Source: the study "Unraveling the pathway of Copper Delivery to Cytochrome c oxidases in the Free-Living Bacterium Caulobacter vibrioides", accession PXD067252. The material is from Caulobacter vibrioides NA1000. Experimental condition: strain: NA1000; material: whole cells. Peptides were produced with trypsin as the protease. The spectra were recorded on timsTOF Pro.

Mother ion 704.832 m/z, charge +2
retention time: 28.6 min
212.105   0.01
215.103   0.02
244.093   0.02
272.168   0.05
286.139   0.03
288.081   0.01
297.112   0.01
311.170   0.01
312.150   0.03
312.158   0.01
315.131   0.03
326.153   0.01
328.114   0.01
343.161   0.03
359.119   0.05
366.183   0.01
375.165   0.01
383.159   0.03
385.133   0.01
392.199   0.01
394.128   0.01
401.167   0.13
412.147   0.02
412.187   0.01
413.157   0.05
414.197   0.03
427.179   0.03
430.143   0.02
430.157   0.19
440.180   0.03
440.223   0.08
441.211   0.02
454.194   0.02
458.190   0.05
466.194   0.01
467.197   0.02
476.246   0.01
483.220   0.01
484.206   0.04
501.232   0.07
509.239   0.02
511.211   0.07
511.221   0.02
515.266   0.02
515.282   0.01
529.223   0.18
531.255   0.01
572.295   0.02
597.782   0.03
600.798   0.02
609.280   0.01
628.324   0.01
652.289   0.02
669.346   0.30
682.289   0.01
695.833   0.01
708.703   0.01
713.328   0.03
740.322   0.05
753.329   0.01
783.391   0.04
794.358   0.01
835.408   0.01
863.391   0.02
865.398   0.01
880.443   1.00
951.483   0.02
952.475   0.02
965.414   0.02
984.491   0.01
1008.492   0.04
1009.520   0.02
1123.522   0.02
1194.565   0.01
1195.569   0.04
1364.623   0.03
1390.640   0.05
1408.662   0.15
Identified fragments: 272.168 [y(2) +PR] | 515.266 [y(4) +GW] | 572.295 [y(5) +G] | 669.346 [y(6) +P] | 783.391 [y(7) +N] | 392.199 [y(7)²⁺] | 880.443 [y(8) +P] | 951.483 [y(9) +A] | 476.246 [y(9)²⁺] | 1008.492 [y(10) +G] | 1123.522 [y(11) +D] | 1194.565 [y(12) +A] | 597.782 [y(12)²⁺] | 215.103 [b(2) +VD] | 286.139 [b(3) +A] | 401.167 [b(4) +D] | 458.190 [b(5) +G] | 529.223 [b(6) +A] | 740.322 [b(8) +PN] | 383.159 [b(4)-H2O] | 440.180 [b(5)-H2O] | 511.211 [b(6)-H2O] | 501.232 [a(6)] | 695.833 [prec-H2O²⁺] | 1408.662 [prec] | 244.093 [int ADG] | 315.131 [int ADGA] | 359.119 [int DADG] | 609.280 [int PNPGGW]
Best match: VDADGAPNPGGWPR
Conf.: 99%
Molecular formula: C61H89N19O20 | Bond coverage: 10 of 13 | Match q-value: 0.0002 | Cleavage: one end was not made by the enzyme